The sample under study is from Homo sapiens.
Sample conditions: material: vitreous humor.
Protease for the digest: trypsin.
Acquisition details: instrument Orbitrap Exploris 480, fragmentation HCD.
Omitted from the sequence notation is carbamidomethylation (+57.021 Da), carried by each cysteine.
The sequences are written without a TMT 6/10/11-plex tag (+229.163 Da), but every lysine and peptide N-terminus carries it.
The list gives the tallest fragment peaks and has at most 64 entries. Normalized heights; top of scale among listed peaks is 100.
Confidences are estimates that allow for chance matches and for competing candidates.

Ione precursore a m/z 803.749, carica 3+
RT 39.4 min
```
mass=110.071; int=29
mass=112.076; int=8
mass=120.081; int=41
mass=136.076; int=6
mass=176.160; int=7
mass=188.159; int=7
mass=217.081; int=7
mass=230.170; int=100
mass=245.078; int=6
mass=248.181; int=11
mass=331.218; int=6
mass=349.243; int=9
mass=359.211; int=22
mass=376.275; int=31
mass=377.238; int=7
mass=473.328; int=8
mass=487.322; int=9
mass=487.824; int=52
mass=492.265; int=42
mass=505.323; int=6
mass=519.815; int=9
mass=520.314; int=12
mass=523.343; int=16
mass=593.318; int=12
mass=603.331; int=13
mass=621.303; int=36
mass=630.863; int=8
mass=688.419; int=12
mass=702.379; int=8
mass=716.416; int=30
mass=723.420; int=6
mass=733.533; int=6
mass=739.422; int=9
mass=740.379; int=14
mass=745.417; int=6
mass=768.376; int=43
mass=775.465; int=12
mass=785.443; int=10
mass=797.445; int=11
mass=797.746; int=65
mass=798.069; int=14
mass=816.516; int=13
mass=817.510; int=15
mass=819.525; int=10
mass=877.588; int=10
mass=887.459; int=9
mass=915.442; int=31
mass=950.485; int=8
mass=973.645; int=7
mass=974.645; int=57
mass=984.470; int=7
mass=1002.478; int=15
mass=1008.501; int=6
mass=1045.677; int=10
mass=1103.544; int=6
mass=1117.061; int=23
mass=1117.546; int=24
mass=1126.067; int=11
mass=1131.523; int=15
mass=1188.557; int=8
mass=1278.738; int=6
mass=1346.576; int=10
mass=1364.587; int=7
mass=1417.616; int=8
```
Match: unassigned